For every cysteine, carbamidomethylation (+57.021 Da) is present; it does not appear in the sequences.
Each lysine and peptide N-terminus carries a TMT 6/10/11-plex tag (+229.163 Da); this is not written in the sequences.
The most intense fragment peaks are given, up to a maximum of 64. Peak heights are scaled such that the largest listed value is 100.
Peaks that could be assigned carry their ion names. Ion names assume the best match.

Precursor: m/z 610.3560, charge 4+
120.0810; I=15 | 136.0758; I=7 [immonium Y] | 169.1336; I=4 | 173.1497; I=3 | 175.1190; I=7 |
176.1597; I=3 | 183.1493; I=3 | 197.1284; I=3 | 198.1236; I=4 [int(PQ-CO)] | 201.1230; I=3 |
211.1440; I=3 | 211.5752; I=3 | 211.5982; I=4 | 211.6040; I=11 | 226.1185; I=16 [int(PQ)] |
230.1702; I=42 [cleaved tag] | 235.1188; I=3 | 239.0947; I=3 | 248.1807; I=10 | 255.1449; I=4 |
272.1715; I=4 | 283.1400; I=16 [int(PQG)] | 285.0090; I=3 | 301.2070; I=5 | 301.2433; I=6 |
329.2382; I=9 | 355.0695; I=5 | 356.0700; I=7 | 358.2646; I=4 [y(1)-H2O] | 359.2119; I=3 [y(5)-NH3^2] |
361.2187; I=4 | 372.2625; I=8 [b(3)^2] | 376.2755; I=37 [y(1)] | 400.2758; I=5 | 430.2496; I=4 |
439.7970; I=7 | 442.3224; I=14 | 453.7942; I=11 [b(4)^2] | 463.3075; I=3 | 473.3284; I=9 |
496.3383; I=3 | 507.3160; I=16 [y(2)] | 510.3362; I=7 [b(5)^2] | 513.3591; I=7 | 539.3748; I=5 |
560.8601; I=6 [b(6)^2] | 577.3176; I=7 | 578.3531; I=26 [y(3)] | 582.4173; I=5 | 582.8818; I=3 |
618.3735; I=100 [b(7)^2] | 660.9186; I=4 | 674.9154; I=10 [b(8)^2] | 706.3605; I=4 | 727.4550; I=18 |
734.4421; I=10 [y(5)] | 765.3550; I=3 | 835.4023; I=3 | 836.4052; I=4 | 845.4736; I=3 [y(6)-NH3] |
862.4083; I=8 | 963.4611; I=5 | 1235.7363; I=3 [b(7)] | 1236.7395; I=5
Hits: {"KGVYLTDIMPQGVAMK": "99%"}
Modified residues: only the fixed ones; Molecular formula: C102[13C]12H191N22[15N]3O28S2; Backbone bonds with an ion: 10 of 15; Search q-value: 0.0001; Source protein: Na(+)/H(+) exchange regulatory cofactor NHE-RF3 (Pdzk1, Q9JIL4); Precursor neutral mass: 2437.395 Da; Residues the ladder does not order: K1-V3, M9-Q11, G12-V13

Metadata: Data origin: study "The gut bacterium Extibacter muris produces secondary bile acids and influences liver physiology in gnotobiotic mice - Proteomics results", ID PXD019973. Species sampled: Mus musculus. The protein sample was treated with trypsin for digestion. Source instrument: Q Exactive HF.